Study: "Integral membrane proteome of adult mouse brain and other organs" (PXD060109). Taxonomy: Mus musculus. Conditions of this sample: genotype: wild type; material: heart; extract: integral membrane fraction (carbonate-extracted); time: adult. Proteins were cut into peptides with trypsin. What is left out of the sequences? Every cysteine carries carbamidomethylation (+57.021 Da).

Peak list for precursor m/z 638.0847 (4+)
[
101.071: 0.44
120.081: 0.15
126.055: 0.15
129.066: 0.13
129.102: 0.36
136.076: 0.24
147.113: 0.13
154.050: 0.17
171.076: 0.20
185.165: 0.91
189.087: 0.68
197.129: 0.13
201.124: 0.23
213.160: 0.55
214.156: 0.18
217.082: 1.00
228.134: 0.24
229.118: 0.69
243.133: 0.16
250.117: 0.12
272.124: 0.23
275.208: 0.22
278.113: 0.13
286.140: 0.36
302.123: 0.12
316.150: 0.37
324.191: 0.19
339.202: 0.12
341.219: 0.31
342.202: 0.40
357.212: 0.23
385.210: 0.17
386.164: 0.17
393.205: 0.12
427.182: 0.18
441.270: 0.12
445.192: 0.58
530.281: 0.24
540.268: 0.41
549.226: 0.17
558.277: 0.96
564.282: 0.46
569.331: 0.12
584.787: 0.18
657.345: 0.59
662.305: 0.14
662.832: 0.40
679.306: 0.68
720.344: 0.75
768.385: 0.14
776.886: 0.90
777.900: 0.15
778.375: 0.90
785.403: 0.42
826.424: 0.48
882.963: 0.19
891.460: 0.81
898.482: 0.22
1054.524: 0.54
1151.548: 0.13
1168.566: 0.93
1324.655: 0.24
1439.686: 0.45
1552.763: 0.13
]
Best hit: SEVELVQIVIDGVNYLVDCEKK
P(correct): 0.99
Molecular formula: C112H185N27O38S; Monoisotopic mass: 2548.3095 Da; Mass error: +0.1 ppm; Bond coverage: 18 of 21; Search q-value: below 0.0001; Neutral mass: 2548.310 Da; Residues whose order the peaks leave open: S1-E2, G12-V13, C19-E20
Identified fragments:
  101.07 imm Q
  129.10 y1-18
  136.08 imm Y
  147.11 y1
  185.17 internal-LV-28
  189.09 a2
  201.12 internal-EV-28
  213.16 internal-LV
  217.08 b2
  228.13 internal-VQ
  229.12 internal-EV
  243.13 internal-EL
  250.12 internal-NY-28
  272.12 internal-DGV
  275.21 y2
  278.11 internal-NY
  286.14 internal-IDG
  316.15 b3
  324.19 internal-VEL-18
  341.22 internal-LVQ
  342.20 internal-VEL
  385.21 internal-VIDG
  386.16 internal-DGVN
  427.18 b4-18
  441.27 internal-VELV
  445.19 b4
  530.28 a5
  540.27 b5-18
  558.28 b5
  564.28 y4
  584.79 y9^2
  657.35 b6
  662.83 y11^2
  679.31 y5
  720.34 y12^2
  776.89 y13^2
  778.38 y6
  785.40 b7
  826.42 y14^2
  882.96 y15^2
  891.46 y7
  898.48 b8
  1054.52 y8
  1151.55 y9-17
  1168.57 y9
  1324.66 y11
  1439.69 y12
  1552.76 y13